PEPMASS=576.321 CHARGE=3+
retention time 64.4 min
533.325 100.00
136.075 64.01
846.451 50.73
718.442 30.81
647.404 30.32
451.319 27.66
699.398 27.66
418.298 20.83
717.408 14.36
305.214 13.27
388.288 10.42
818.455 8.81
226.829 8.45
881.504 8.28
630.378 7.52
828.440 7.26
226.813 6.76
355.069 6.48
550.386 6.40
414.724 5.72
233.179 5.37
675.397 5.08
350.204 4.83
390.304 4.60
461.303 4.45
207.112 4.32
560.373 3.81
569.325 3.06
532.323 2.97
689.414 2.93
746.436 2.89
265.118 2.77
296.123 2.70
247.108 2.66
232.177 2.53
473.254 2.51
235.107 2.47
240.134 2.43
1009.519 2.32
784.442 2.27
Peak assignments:
- y1, 451.319
- y2, 550.386
- y3, 647.404
- y4, 718.442
- y5, 881.504
- b1, 418.298
- b2, 533.325
- b3, 630.378
- b4, 717.408
- b5, 846.451
- b6, 1009.519
- b4-18, 699.398
- b5-18, 828.440
- a1, 390.304
- a4, 689.414
- a5, 818.455
- int(YA-28), 207.112
- int(YA), 235.107
- immonium Y, 136.075
- intact tag, 305.214
Assignment: (+304.21)-LDPSEYAN(-17.03)VK(+304.21) - 75%
Neutral mass: 1725.941 Da

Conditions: The digestion used trypsin. The instrument used was Orbitrap Fusion Lumos.